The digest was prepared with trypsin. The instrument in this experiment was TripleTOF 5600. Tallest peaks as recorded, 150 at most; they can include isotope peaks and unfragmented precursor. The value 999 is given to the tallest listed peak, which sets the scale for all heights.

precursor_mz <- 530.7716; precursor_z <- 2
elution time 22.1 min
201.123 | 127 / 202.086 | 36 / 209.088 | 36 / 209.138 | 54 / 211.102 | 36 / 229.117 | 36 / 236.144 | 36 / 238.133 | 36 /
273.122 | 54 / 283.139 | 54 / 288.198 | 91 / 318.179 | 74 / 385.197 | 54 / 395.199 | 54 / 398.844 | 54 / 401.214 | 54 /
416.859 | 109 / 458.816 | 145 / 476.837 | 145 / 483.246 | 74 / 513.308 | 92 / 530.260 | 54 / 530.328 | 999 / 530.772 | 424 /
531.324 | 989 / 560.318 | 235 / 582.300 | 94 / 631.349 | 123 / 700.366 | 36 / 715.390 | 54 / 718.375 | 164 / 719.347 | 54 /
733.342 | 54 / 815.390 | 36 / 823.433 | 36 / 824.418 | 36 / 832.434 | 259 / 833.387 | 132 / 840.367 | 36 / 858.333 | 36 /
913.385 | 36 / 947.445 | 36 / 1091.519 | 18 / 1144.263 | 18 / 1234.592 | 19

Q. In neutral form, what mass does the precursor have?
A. 1059.529 Da = 2 × (m/z − 1.00728).

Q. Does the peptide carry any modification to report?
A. No, nothing to report.

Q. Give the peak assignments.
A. 288.198 = y2 | 560.318 = y5 | 631.349 = y6 | 718.375 = y7 | 832.434 = y8 | 229.117 = b2 | 700.366 = y7-H2O | 815.390 = y8-NH3 | 201.123 = a2 | 530.772 = precursor²⁺

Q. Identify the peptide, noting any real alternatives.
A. EVNSASNALR - firm

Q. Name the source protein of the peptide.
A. U1 small nuclear ribonucleoprotein A (snrpa, A0A060XCW6), residues 61 to 70; number of other genes with the same peptide: 2.